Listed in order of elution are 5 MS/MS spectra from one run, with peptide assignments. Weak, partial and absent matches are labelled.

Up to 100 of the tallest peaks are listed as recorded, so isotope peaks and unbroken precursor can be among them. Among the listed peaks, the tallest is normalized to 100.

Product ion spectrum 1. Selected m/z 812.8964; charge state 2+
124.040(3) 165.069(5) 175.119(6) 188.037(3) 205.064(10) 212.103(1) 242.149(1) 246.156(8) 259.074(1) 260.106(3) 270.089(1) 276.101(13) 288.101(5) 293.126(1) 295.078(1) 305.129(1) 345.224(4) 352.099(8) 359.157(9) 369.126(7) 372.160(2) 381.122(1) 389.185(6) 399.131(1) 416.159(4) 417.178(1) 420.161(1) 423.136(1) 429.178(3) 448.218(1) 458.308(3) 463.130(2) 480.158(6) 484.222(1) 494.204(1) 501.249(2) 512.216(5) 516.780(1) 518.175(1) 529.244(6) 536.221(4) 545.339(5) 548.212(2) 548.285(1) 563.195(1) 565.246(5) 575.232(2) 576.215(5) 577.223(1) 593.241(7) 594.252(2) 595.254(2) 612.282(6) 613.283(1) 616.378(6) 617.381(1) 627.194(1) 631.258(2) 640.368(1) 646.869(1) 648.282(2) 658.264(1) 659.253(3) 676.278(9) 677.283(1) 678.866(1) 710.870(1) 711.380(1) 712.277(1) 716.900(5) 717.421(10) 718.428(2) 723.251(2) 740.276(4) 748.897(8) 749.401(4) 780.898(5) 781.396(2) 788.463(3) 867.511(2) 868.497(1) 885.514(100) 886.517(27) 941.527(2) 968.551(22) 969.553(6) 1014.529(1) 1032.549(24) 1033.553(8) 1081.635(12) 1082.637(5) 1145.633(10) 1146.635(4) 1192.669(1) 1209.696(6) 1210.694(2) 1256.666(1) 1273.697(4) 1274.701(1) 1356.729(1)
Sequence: GMM(diox)QLM(ox)PATASLVAR (60%); alternatively GM(diox)MQLM(ox)PATASLVAR (25%)
Too few site-determining ions to place the modification firmly.
Protein: Soluble lytic murein transglycosylase SdpA (sdpA, A0A0H3C7P1)
Protein's organism: Caulobacter vibrioides
Observed mass: 1623.778 Da
What each peak is (first sequence): y1 175.119; int QL 242.149; y2 246.156; int MM(diox) 295.078; y3 345.224; b3 352.099; int QLM(ox) 389.185; int M(ox)PAT 417.178; int MM(diox)Q 423.136; y4 458.308; b4-NH3 463.130; b4 480.158; y10^2+ 516.780; int MM(diox)QL 536.221; y5 545.339; a5 565.246; b5-H2O 575.232; b5-NH3 576.215; b5-NH3 M+1 577.223; b5 593.241; y6 616.378; y6 M+1 617.381; b6-CH4SO 676.278; b6-CH4SO M+1 677.283; a6 712.277; y7 717.421; y7 M+1 718.428; b6-NH3 723.251; b6 740.276; p-CH4SO^2+ 780.898; p-CH4SO^2+ M+1 781.396; y8 788.463; y9-H2O 867.511; y9 885.514; y9 M+1 886.517; y10-CH4SO 968.551; y10-CH4SO M+1 969.553; y10-H2O 1014.529; y10 1032.549; y10 M+1 1033.553; y11-CH4SO 1081.635; y11-CH4SO M+1 1082.637; y11 1145.633; y11 M+1 1146.635; y12-CH4SO 1209.696; y12-CH4SO M+1 1210.694; y12-NH3 1256.666; y12 1273.697; y12 M+1 1274.701

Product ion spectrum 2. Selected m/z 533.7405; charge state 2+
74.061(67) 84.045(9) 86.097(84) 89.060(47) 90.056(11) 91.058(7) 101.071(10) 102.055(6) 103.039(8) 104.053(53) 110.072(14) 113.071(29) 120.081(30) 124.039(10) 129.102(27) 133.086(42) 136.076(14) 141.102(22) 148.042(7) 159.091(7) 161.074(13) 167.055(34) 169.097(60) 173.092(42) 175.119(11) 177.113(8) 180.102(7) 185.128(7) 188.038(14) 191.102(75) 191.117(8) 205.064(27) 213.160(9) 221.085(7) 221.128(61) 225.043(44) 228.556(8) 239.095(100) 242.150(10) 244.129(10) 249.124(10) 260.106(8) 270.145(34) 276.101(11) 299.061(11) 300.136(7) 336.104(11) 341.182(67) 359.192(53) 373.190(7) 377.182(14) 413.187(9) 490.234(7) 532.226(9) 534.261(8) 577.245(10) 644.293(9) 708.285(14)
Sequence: GM(ox)MQLMPATA (98%)
Elemental formula: C43H75N11O14S3
Precursor error: +0.7 ppm
Protein: Soluble lytic murein transglycosylase SdpA (sdpA, A0A0H3C7P1)
Protein's organism: Caulobacter vibrioides
Observed mass: 1065.466 Da
What each peak is: Imm-T 74.061; Imm-Q-NH3 84.045; Imm-L/I 86.097; y1 90.056; Imm-Q 101.071; Imm-M 104.053; y2-H2O 173.092; y2 191.102; b2 205.064; y3-H2O 244.129; int PAT 270.145; int MPA 300.136; b3 336.104; y4-H2O 341.182; y4 359.192; int MQL 373.190; y5 490.234; b5 577.245; b6-CH4SO 644.293; b6 708.285

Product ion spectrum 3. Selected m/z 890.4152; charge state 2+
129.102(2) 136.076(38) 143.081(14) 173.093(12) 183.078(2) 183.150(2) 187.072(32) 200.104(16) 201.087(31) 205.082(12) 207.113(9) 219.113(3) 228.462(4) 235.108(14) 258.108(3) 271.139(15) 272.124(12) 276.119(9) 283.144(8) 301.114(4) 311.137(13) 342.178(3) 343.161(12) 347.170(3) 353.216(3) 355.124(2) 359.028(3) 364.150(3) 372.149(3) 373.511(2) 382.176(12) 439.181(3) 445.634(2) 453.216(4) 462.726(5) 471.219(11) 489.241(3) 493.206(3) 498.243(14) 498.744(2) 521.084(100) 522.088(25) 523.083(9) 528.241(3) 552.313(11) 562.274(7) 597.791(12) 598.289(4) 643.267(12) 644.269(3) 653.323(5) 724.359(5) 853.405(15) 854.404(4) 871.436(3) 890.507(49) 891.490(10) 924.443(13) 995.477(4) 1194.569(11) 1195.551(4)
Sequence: AAEAQGDPIAAQAFYAEG (99%)
Elemental formula: C78H114N20O28
Precursor error: +2.6 ppm
Protein: Soluble lytic murein transglycosylase SdpA (sdpA, A0A0H3C7P1)
Protein's organism: Caulobacter vibrioides
Observed mass: 1778.816 Da
What each peak is: Imm-Y 136.076; b2 143.081; y2-H2O 187.072; y2 205.082; y3-H2O 258.108; int AAQ 271.139; b3 272.124; y3 276.119; int QGD 301.114; int AAQA 342.178; b4 343.161; int QAF 347.170; int PIAA 353.216; int YAE 364.150; int AQGD 372.149; int AFY 382.176; y4 439.181; int AFYA 453.216; b5 471.219; b6 528.241; int PIAAQA 552.313; b7 643.267; b7 M+1 644.269; b9 853.405; b9 M+1 854.404; b10 924.443; b11 995.477; b13 1194.569

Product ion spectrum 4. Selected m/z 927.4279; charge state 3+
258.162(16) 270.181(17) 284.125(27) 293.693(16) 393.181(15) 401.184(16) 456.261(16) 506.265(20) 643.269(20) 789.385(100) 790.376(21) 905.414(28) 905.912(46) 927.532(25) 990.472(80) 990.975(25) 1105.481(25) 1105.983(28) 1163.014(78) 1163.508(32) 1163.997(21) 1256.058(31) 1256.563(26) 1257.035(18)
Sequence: AVVWDN(deam)DGLGASYRDEEIPADLMDK (80%)
Observed mass: 2779.262 Da
What each peak is: b3 270.181; int PAD 284.125; y3 393.181; int VWD 401.184; b4 456.261; y4 506.265; y7 789.385; y16^2+ 905.414; y16^2+ M+1 905.912; y18^2+ 990.472; y18^2+ M+1 990.975; y21^2+ 1163.014; y21^2+ M+1 1163.508; y22^2+ 1256.058; y22^2+ M+1 1256.563

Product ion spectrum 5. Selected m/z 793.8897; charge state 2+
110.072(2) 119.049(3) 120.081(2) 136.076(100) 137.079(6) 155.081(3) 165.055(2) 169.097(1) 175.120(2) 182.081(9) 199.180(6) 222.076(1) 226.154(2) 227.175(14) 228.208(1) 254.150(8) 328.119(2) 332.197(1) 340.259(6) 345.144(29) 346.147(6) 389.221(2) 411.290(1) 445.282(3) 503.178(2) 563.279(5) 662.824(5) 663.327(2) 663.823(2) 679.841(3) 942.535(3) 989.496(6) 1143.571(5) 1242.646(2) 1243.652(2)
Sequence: LLLFAGGDSDPGVYY (90%)
Elemental formula: C75H107N15O23
Precursor error: -1.0 ppm
Protein: Acylamino-acid-releasing enzyme (CCNA_03355, A0A0H3CC42)
Protein's organism: Caulobacter vibrioides
Observed mass: 1585.765 Da
What each peak is: Imm-F 120.081; Imm-Y 136.076; Imm-Y M+1 137.079; int PG 155.081; y1 182.081; a2 199.180; b2 227.175; int PGV 254.150; int LFA 332.197; b3 340.259; y2 345.144; y2 M+1 346.147; int LFAG 389.221; int LLFA 445.282; b10 989.496; b12 1143.571; b13 1242.646; b13 M+1 1243.652

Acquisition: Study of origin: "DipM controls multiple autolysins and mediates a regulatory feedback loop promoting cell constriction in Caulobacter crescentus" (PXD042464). Origin (species): Caulobacter vibrioides. Sample details: strain: NA1000 derivative; material: cells; extract: anti-FLAG co-immunoprecipitation after formaldehyde crosslinking. Proteins were subjected to digestion with trypsin. Spectra were acquired by HCD fragmentation; the instrument was Q Exactive Plus.